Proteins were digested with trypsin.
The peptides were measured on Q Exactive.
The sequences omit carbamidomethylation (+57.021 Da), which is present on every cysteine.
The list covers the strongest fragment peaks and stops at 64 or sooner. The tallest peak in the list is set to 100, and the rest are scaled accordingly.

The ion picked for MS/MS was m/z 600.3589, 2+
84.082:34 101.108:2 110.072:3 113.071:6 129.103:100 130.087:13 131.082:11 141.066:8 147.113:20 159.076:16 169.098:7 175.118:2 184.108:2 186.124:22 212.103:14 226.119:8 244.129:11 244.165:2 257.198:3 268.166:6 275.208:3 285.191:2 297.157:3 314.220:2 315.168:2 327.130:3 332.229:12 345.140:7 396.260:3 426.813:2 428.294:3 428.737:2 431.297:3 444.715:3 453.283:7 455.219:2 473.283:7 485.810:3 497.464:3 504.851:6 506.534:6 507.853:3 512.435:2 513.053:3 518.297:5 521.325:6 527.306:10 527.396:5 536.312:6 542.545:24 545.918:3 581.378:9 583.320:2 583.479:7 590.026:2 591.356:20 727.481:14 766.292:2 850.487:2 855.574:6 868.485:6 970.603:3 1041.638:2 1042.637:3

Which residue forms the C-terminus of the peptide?
K, lysine.

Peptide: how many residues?
The peptide is 12 residues long.

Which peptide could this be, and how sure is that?
GTADKKPAVGKK
Confidence: 99%

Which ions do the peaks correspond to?
immonium K-NH3	84.082
immonium K	101.108
y1-H2O	129.103
y1-NH3	130.087
a2	131.082
b2-H2O	141.066
y1	147.113
b2	159.076
b3-H2O	212.103
y2-H2O	257.198
internal PAV	268.166
y2	275.208
internal VGK	285.191
y3-H2O	314.220
internal ADK	315.168
b4-H2O	327.130
y3	332.229
b4	345.140
internal KPAV	396.260
y8++	428.294
y4	431.297
internal PAVGK	453.283
b5-H2O	455.219
y9++	485.810
b11-H2O++	518.297
y10++	521.325
b11++	527.306
b6-H2O	583.320
parent-H2O++	591.356
y7	727.481
b9-H2O	850.487
y8	855.574
b9	868.485
y9	970.603
y10	1041.638
y10 M+1	1042.637